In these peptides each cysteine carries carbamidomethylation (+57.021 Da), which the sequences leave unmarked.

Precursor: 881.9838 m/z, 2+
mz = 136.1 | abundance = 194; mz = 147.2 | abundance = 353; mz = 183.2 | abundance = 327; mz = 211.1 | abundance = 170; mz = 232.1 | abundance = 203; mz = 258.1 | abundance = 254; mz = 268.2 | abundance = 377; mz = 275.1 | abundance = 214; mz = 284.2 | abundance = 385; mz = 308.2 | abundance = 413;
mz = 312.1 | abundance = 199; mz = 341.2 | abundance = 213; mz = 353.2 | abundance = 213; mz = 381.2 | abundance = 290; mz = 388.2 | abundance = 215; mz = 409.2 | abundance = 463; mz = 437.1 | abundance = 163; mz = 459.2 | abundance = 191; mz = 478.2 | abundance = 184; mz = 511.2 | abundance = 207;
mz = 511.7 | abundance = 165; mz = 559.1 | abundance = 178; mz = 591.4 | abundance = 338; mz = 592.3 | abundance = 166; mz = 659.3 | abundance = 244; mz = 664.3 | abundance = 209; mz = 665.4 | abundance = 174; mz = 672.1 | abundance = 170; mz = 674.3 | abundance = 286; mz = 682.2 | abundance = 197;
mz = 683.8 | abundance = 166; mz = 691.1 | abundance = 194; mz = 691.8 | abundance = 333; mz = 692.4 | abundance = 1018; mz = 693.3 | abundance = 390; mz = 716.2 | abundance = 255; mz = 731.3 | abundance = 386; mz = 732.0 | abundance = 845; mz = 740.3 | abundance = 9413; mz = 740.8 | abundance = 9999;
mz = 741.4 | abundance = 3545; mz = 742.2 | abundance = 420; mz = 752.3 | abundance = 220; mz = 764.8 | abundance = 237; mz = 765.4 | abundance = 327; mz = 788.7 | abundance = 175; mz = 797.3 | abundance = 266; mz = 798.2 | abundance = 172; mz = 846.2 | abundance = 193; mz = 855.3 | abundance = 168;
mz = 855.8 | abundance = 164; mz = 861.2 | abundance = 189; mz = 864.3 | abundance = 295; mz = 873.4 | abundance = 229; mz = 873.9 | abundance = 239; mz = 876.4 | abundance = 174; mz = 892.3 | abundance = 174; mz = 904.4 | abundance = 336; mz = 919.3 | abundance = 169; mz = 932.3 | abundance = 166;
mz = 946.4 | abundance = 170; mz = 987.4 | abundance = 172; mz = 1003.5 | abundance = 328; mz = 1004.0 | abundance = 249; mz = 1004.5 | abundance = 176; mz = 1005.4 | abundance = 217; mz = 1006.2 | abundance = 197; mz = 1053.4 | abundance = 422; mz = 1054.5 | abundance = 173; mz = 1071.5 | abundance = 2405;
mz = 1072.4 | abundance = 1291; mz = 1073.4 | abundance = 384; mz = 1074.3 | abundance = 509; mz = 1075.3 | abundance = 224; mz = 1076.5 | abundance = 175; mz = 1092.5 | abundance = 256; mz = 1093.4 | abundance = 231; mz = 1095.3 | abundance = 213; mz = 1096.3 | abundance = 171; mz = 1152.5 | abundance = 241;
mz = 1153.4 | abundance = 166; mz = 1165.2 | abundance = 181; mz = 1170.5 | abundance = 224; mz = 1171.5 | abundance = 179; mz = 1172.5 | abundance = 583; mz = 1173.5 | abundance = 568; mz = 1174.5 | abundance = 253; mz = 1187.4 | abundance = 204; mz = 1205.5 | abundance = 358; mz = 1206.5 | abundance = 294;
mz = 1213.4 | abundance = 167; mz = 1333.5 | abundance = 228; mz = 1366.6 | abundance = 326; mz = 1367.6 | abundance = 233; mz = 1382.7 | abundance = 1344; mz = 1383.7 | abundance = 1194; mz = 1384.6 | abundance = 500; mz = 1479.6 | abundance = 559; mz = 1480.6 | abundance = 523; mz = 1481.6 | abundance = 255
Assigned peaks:
m/z 147.2: y1
m/z 275.1: y2
m/z 388.2: y3
m/z 716.2: y6
m/z 1071.5: y9
m/z 1172.5: y10
m/z 1382.7: y12
m/z 691.8: y12++
m/z 1479.6: y13
m/z 740.8: y13++
m/z 284.2: b3
m/z 381.2: b4
m/z 591.4: b6
m/z 692.4: b7
m/z 258.1: y2-NH3
m/z 674.3: b7-H2O
m/z 353.2: a4
m/z 664.3: a7
m/z 592.3: b6 iso1
m/z 693.3: b7 iso1
m/z 1072.4: y9 iso1
m/z 1383.7: y12 iso1
m/z 1480.6: y13 iso1
Candidate: LGLPPLTPEQ(deam)QEALQK
Est. probability: 75%
Alternative assignments: LGLPPLTPEQQ(deam)EALQK (prob. 20%)
Same sequence; the site is what is uncertain.
Species: Mus musculus; Neutral mass: 1761.953 Da

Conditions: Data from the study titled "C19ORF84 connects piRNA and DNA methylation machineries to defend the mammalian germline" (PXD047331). The sample is from Mus musculus. Enzymatic digestion was performed using trypsin. Run on Orbitrap Fusion Lumos, fragmented with HCD. Expect fragment mass errors of up to 0.5 m/z.